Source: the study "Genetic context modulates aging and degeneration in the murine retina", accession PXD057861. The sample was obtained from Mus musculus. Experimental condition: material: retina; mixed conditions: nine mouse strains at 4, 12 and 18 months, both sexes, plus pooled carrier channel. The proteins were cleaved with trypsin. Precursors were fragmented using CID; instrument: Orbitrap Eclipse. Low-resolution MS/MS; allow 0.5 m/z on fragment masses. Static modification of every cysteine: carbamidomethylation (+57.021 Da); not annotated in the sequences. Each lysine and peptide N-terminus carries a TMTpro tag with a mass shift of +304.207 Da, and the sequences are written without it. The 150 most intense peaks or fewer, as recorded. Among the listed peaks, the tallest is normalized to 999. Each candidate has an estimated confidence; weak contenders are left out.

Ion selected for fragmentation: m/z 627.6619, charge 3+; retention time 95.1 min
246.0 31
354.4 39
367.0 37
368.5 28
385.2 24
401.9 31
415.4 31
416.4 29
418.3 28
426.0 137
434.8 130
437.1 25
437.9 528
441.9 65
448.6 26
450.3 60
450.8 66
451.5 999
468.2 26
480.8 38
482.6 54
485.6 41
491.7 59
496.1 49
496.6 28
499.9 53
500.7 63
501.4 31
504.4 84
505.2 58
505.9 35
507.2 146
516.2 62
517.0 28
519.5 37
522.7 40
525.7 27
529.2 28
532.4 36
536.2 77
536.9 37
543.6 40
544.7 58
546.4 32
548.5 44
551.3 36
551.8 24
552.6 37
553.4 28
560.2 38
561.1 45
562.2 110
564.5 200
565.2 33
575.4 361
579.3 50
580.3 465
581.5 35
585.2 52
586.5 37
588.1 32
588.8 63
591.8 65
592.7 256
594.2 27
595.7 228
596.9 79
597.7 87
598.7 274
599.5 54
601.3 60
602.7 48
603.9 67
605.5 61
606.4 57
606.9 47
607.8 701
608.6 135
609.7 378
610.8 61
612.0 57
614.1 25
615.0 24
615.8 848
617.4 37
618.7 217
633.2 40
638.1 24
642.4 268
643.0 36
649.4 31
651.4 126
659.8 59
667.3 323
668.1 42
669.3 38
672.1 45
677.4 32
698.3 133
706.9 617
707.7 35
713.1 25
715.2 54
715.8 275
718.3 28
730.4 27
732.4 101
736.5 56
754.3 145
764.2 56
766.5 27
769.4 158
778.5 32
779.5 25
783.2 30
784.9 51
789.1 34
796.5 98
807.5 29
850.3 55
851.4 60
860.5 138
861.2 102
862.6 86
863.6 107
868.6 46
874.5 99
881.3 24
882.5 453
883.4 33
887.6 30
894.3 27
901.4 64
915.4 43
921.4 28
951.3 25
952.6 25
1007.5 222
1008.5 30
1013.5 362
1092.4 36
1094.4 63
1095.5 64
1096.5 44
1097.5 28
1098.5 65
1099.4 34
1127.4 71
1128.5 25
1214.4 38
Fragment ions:
451.5,y1
580.3,y2
667.3,y3
754.3,y4
434.8,y5^2
468.2,b1
769.4,b3
882.5,b4
1013.5,b5
507.2,b5^2
564.5,b6^2
607.8,b7^2
651.4,b8^2
715.8,b9^2
562.2,y2-18
698.3,y9-18^2
598.7,b7-18^2
642.4,b8-18^2
706.9,b9-18^2 or y9^2
581.5,y2 13C
668.1,y3 13C
883.4,b4 13C
Best match: YWDLMNSSEK
P(correct): 0.99
Alternative assignments: none close
Precursor error: +0.2 ppm
Intensity explained: 41%
Backbone bonds with an ion: 8 of 9
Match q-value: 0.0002
Protein: GTP-binding protein 4 (Gtpbp4, Q99ME9)
Location: 416-425
Precursor neutral mass: 1879.964 Da
Stretches of unproven order: W2-D3